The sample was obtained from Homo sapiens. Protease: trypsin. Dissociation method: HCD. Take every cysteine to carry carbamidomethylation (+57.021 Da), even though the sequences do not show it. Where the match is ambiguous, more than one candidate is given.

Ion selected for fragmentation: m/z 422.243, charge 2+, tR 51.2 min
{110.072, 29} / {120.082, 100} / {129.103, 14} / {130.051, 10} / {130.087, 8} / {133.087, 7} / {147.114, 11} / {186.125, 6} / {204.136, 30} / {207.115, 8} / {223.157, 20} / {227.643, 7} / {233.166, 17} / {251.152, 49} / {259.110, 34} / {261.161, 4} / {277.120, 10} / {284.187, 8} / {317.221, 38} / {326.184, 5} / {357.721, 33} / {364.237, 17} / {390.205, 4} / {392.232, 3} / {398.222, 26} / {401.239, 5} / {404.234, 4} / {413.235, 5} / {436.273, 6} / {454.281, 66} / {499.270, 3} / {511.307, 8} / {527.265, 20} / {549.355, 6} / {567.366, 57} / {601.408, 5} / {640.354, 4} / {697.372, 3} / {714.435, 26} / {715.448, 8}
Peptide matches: {"(ac)-SFLHIGK": "99%"}
Modified residues: acetylation on the N-terminus | Share of listed intensity explained: 93%
Assigned peaks: 120.082 [imm. F], 454.281 [y4], 567.366 [y5], 251.152 [internal LH], 317.221 [y3], 259.110 [b2-H2O], 357.721 [y6++], 204.136 [y2], 110.072 [imm. H], 398.222 [internal FLH], 714.435 [y6], 223.157 [internal LH-CO], 527.265 [b4], 233.166 [internal FL-CO], 364.237 [internal LHI], 129.103 [y1-H2O], 147.114 [y1], 130.051 [b1], 277.120 [b2], 284.187 [y5++], 511.307 [internal FLHI], 130.087 [y1-NH3], 227.643 [y4++], 436.273 [y4-H2O], 186.125 [y2-H2O], 413.235 [precursor-H2O++], 640.354 [b5], 390.205 [b3], 261.161 [internal FL], 499.270 [a4], 697.372 [b6]